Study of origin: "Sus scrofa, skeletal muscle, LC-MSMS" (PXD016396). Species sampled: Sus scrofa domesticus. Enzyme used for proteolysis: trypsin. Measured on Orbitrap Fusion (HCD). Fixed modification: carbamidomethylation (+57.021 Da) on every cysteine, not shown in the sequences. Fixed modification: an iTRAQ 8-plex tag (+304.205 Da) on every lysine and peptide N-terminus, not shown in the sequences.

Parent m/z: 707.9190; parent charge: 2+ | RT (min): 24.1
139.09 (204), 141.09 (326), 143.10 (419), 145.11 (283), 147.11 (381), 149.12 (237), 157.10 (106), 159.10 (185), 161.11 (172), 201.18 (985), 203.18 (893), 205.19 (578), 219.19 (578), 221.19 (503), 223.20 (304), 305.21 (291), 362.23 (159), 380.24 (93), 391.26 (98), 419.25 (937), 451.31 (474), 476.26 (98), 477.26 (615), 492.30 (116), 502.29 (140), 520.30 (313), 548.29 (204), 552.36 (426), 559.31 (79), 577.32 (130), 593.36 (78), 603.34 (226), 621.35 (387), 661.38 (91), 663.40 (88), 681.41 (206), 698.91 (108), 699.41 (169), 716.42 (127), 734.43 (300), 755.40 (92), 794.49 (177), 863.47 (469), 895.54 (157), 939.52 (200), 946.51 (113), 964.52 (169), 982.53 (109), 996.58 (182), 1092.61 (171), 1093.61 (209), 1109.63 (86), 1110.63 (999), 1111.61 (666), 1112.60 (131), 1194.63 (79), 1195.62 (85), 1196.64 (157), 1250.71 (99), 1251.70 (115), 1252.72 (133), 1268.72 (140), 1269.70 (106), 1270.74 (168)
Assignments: {"y1": 451.31, "y2": 552.36, "y3": 681.41, "y4": 794.49, "y5": 895.54, "y6": 996.58, "b1": 419.25, "b2": 520.30, "b3": 621.35, "b4": 734.43, "b5": 863.47, "b6": 964.52, "y3-H2O": 663.40, "b2-H2O": 502.29, "b3-H2O": 603.34, "b4-H2O": 716.42, "b6-H2O": 946.51, "a1": 391.26, "a2": 492.30, "a3": 593.36, "precursor-H2O^2": 698.91, "precursor-NH3^2": 699.41}
Peptide call: NTTLETK 99%
Modifications: only the fixed ones | Error: -3.8 ppm | Neutral mass: 1413.823 Da | Cleavage: one end was not made by the enzyme | Order not fixed by the main ion series: none